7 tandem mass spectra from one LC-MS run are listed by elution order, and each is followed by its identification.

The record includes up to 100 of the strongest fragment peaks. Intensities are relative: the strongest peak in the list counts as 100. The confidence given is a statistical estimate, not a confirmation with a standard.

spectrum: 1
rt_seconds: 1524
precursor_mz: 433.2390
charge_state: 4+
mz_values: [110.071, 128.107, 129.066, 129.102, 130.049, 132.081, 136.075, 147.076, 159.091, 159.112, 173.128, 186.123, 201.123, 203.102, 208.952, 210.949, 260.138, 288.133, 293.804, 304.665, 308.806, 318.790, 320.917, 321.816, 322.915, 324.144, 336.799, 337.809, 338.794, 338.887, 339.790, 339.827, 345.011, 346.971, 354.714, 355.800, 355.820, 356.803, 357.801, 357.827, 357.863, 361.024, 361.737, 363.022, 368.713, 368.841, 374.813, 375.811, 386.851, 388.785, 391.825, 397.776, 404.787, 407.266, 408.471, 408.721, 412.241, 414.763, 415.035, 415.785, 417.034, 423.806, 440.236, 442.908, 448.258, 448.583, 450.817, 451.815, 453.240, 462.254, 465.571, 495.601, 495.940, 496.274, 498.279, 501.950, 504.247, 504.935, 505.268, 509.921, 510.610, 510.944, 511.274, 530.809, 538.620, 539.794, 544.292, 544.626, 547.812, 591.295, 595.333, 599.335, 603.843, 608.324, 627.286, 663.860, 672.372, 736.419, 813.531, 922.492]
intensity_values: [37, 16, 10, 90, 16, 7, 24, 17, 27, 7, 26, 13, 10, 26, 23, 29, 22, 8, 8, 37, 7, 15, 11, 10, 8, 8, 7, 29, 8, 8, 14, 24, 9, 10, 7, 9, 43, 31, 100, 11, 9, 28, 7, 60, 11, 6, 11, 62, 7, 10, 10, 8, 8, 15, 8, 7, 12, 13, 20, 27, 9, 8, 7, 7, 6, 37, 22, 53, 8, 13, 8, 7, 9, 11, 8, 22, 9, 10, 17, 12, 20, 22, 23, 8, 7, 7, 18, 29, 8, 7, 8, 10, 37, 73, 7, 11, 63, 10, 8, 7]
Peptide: VTWHKRGGSLPARHQ
Assignment confidence: very strong, 99%
Alternatives: none in contention
PTMs: none
Intensity explained: 33%
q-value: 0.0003
Protein: Basement membrane-specific heparan sulfate proteoglycan core protein (HSPG2, P98160)
Observed mass: 1728.927 Da
Peak annotations:
Imm-H 110.071
y1-18 129.066
y1-17 130.049
y1 147.076
Imm-W 159.091
a2 173.128
b2 201.123
y5^2+ 304.665
y14^4+ 408.471
y14^4+ iso1 408.721
y3 440.236
y12^3+ 448.583
b8-17^2+ 453.240
int(PARH) 462.254
b9^2+ 505.268
y13^3+ 510.610
y13^3+ iso1 510.944
y4 511.274
y10^2+ 539.794
y14^3+ 544.292
y14^3+ iso1 544.626
y5-17 591.295
y11-17^2+ 595.333
y11^2+ 603.843
y5 608.324
y12-17^2+ 663.860
y12^2+ 672.372
b8 922.492

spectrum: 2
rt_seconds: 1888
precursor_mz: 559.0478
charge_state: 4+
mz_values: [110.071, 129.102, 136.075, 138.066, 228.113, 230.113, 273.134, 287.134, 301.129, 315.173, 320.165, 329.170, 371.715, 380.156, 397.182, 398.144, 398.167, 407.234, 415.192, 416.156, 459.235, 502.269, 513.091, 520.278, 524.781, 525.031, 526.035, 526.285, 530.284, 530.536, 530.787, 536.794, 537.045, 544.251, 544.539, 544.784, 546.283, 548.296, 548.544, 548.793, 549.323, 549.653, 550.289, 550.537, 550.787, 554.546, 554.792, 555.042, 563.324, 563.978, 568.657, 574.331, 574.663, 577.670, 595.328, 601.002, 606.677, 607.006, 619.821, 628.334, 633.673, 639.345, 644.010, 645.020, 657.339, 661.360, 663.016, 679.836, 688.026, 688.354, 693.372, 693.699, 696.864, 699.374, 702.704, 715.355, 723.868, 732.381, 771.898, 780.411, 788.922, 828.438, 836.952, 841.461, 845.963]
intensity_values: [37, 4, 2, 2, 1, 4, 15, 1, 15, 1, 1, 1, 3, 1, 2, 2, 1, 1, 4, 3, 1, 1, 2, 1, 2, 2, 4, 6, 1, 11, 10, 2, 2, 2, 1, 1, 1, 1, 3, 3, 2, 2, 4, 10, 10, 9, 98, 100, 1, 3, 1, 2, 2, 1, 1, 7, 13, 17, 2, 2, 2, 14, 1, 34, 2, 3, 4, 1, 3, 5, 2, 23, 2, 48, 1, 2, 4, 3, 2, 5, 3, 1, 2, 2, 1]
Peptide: HYDKILAHSRIRGRDQGPN
Assignment confidence: very strong, 99%
Alternatives: none in contention
PTMs: none
Intensity explained: 74%
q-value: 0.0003
Protein: Periostin (POSTN, Q15063)
Observed mass: 2232.162 Da
Peak annotations:
Imm-H 110.071
Imm-Y 136.075
y2 230.113
a2 273.134
y3 287.134
b2 301.129
b5-18^2+ 320.165
b5^2+ 329.170
y4-18 397.182
b3-18 398.144
y4-17 398.167
y4 415.192
b3 416.156
int(YDKI) 520.278
y18^4+ 524.781
y18^4+ iso1 525.031
y14^3+ 526.285
b4 544.251
precursor-18^4+ 554.546
precursor-17^4+ 554.792
precursor-17^4+ iso1 555.042
y15^3+ 563.978
b14^3+ 568.657
y16^3+ 606.677
y16^3+ iso1 607.006
y11-17^2+ 619.821
y11^2+ 628.334
y17^3+ 645.020
b5 657.339
y12-17^2+ 688.354
y12^2+ 696.864
y18^3+ 699.374
y13-17^2+ 723.868
y13^2+ 732.381
y14-17^2+ 780.411
y14^2+ 788.922
y15-17^2+ 836.952
b7 841.461

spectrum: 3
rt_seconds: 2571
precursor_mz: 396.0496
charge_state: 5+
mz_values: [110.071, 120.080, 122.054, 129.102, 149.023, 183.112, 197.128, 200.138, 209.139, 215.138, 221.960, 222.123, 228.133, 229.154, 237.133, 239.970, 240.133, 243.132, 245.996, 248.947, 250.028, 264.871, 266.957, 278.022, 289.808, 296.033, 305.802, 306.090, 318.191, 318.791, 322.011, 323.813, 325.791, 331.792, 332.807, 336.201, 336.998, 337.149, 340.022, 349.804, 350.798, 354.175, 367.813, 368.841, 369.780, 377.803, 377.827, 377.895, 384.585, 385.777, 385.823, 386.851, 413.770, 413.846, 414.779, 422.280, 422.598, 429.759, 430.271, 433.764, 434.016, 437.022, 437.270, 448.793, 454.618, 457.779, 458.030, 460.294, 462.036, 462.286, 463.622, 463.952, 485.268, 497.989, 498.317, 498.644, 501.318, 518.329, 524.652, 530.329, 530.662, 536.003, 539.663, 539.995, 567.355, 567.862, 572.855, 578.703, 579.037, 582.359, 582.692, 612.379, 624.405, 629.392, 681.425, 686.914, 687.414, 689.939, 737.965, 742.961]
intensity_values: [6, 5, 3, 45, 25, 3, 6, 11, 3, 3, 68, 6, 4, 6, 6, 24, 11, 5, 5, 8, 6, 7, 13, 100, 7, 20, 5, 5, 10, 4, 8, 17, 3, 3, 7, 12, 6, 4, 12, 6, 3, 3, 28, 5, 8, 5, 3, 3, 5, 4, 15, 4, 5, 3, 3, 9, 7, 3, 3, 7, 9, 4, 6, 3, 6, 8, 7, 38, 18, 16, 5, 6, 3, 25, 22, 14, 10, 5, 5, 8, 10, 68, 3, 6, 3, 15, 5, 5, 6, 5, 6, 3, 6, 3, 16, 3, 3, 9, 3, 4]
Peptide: LEKNINIVRKRLNRPL
Assignment confidence: strong, 95%
Alternatives: none in contention
PTMs: none
Intensity explained: 22%
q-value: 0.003
Protein: Aconitate hydratase, mitochondrial (ACO2, Q99798)
Observed mass: 1975.212 Da
Peak annotations:
a2 215.138
y2 229.154
b2 243.132
y9^3+ 384.585
y10^3+ 422.280
y7^2+ 448.793
y11^3+ 460.294
b4 485.268
y12^3+ 497.989
y8-17^2+ 518.329
y13^3+ 536.003
y9-17^2+ 567.862
y14^3+ 578.703
y14^3+ iso1 579.037
y5 612.379
y10-17^2+ 624.405
y11-17^2+ 681.425
y11^2+ 689.939
y12-17^2+ 737.965

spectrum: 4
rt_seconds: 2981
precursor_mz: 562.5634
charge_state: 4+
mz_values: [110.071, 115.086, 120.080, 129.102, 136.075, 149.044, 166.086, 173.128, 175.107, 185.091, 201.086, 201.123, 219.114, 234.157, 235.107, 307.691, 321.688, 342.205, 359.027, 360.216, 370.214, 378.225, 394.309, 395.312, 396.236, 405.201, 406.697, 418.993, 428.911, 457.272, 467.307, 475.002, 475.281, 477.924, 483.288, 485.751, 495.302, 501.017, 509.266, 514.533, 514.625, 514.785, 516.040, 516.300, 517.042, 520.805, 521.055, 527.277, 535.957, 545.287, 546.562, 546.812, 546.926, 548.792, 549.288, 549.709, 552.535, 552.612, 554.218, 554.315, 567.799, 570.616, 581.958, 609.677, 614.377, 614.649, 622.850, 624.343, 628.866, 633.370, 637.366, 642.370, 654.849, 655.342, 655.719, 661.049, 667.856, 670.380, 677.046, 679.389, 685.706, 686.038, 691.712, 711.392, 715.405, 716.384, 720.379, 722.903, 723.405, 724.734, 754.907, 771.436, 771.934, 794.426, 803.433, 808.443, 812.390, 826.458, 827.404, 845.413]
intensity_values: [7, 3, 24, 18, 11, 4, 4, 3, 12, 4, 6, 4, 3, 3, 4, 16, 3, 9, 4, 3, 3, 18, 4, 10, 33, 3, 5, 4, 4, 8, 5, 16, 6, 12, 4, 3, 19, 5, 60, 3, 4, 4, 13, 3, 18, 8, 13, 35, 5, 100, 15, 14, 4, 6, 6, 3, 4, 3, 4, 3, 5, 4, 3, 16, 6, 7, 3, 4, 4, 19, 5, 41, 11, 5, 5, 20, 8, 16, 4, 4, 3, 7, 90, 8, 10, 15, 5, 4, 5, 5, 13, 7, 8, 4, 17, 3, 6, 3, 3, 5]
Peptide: APRAVFPSIVGRPRHQGVM[Oxidation]VG
Assignment confidence: strong, 90%
Alternatives: none in contention
PTMs: oxidation on M19
Intensity explained: 39%
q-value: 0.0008
Observed mass: 2246.224 Da
Peak annotations:
Imm-H 110.071
Imm-F 120.080
y2 175.107
b6^2+ 321.688
b7^2+ 370.214
b4-18 378.225
b4 396.236
a5 467.307
b5 495.302
y15^3+ 535.957
precursor-64^4+ 546.562
precursor-64^4+ iso1 546.812
b17^3+ 609.677
a6 614.377
y12-64^2+ 622.850
b6 642.370
y12^2+ 654.849
y13-64^2+ 679.389
b19^3+ 691.712
y13^2+ 711.392
y14-64^2+ 722.903
y14-64^2+ iso1 723.405
b20^3+ 724.734
y14^2+ 754.907
y15-64^2+ 771.436
y15-64^2+ iso1 771.934
y15-18^2+ 794.426
y15^2+ 803.433
b8-18 808.443
b8 826.458

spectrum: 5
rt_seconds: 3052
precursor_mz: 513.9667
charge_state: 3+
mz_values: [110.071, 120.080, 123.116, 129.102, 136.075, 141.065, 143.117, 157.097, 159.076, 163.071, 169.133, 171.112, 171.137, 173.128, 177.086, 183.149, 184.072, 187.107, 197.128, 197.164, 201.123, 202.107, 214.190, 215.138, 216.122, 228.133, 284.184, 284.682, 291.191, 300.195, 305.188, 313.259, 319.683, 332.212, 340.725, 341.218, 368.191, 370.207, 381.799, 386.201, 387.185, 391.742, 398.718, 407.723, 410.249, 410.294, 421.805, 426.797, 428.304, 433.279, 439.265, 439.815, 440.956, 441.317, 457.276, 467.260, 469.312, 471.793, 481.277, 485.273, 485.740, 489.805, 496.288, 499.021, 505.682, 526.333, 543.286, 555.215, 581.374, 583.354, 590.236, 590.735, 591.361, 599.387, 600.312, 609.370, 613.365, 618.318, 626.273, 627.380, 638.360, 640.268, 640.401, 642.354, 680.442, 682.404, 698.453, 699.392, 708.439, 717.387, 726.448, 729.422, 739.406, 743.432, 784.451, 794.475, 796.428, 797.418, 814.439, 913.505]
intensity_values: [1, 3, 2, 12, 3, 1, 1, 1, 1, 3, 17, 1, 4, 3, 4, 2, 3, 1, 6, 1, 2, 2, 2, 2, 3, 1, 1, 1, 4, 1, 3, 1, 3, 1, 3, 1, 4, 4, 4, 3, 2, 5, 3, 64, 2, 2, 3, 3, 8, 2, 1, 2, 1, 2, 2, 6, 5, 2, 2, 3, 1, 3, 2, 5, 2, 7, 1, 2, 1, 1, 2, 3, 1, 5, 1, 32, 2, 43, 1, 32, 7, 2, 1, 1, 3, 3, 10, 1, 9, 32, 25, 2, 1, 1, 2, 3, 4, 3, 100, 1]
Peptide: KIGGIGTVPVGRVETG
Assignment confidence: strong, 90%
Alternatives: none in contention
PTMs: none
Intensity explained: 75%
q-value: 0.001
Observed mass: 1538.878 Da
Peak annotations:
int(VG-28) 129.102
int(IG-28) 143.117
int(VG) 157.097
y2-18 159.076
int(VP-28) 169.133
int(IG) 171.112
int(TV-28) 173.128
y2 177.086
int(VP) 197.128
int(TV) 201.123
a2 214.190
int(IGG) 228.133
b7-18^2+ 305.188
int(IGGI) 341.218
y4-18 387.185
y8-18^2+ 398.718
y8^2+ 407.723
int(PVGR) 410.249
a5 441.317
b5 469.312
b6 526.333
y5-18 543.286
a7 599.387
y6-18 600.312
b7-18 609.370
y6 618.318
b7 627.380
int(PVGRVE) 638.360
b14^2+ 682.404
a8 698.453
b8-18 708.439
y7 717.387
b8 726.448
y8-18 796.428
y8-17 797.418
y8 814.439
y9 913.505

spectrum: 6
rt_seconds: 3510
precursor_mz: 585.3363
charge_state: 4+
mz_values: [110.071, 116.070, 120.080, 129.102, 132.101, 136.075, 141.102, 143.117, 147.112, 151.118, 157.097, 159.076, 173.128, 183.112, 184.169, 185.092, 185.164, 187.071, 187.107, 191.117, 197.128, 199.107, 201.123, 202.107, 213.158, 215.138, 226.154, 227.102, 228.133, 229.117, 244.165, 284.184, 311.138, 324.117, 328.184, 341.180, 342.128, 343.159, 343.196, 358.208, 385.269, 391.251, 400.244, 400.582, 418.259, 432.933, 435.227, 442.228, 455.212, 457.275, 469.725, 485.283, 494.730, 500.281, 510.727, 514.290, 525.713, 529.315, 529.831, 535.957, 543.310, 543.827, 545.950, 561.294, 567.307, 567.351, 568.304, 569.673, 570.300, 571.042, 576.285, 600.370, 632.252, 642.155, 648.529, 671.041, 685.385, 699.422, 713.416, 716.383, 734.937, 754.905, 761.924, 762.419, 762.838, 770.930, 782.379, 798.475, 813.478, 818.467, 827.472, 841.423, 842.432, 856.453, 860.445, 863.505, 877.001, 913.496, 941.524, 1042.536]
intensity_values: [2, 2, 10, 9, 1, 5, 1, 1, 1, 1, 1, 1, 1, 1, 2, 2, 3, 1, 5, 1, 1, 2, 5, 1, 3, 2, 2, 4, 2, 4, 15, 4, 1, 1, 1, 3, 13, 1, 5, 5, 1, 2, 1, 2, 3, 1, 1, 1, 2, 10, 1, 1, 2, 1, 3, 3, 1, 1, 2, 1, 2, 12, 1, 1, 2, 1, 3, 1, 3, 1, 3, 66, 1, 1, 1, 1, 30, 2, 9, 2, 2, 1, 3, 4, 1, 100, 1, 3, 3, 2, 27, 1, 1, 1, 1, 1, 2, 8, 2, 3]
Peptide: ARKIGARVYALPEDLVEVNPK
Assignment confidence: very strong, 99%
Alternatives: none in contention
PTMs: none
Intensity explained: 79%
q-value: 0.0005
Protein: Plastin-2 (LCP1, P13796)
Observed mass: 2337.316 Da
Peak annotations:
y1-18 129.102
Imm-Y 136.075
y1 147.112
int(LV-28) 185.164
int(PE-28) 199.107
int(DL-28) 201.123
int(LV) 213.158
y2-18 226.154
int(PE) 227.102
int(DL) 229.117
y2 244.165
int(PED-18) 324.117
int(DLV) 328.184
y3-17 341.180
int(PED) 342.128
int(EVN) 343.159
y6^2+ 343.196
y3 358.208
b11^3+ 400.582
b12^3+ 432.933
int(VEVN) 442.228
int(LPED) 455.212
y4 457.275
b14^3+ 514.290
b10^2+ 543.827
y10-18^2+ 561.294
y5-18 568.304
y10^2+ 570.300
b11^2+ 600.370
y6 685.385
b13^2+ 713.416
b14-18^2+ 761.924
b14-17^2+ 762.419
b14^2+ 770.930
y7 798.475
b15-18^2+ 818.467
b15^2+ 827.472
b16^2+ 877.001
y8 913.496
b17^2+ 941.524
y9 1042.536

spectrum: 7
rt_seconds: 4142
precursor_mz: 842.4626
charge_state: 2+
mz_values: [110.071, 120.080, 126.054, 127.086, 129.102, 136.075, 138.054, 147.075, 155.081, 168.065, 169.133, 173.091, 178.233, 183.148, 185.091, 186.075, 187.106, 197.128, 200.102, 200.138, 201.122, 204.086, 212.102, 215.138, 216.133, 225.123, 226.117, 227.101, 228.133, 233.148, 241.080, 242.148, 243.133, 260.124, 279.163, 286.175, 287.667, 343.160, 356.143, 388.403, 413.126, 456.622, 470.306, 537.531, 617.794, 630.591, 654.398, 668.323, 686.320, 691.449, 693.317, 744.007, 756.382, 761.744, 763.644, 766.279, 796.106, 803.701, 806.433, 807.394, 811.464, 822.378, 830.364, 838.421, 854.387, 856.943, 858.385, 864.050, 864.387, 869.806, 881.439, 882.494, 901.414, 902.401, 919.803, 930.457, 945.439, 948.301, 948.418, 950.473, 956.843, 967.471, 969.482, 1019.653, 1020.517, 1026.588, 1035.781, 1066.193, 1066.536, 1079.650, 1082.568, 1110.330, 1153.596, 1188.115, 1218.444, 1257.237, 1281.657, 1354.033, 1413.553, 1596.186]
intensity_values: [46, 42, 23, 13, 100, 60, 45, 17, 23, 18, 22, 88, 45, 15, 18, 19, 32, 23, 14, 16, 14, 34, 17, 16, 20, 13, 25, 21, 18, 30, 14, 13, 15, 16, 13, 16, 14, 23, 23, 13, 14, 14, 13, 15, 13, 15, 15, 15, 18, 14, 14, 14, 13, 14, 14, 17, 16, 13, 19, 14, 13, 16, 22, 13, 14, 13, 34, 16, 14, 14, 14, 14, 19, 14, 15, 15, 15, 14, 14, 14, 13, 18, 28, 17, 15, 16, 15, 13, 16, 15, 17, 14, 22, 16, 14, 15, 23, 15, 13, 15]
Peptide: SKPVTTPEEIAQVATI
Assignment confidence: strong, 90%
Alternatives: none in contention
PTMs: none
Intensity explained: 9%
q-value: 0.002
Protein: 60 kDa heat shock protein, mitochondrial (HSPD1, P10809)
Observed mass: 1682.911 Da
Peak annotations:
y2-18 215.138
b2 216.133
y2 233.148
y3-18 286.175
b9 969.482
b10 1082.568
b11 1153.596
b12 1281.657

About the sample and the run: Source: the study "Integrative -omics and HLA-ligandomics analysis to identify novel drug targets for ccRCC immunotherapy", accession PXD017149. The sample derives from Homo sapiens. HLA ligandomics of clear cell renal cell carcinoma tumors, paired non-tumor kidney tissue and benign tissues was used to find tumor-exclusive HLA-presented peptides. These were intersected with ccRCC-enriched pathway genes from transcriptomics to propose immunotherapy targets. HLA class I (W6/32) and class II (Tü39, L243) peptide complexes immunoaffinity purified from tissue; peptides analysed by reversed-phase nanoLC-MS/MS on LTQ Orbitrap, five technical replicates per sample; Proteome Discoverer search, unspecific cleavage, 5% FDR. Recorded for this sample: material: tumor tissue; clinical group: clear cell renal cell carcinoma; extract: HLA class II peptides (Tü39 and L243 immunoprecipitation). Sample preparation did not include digestion with a protease. Precursors were fragmented using HCD; instrument: LTQ Orbitrap.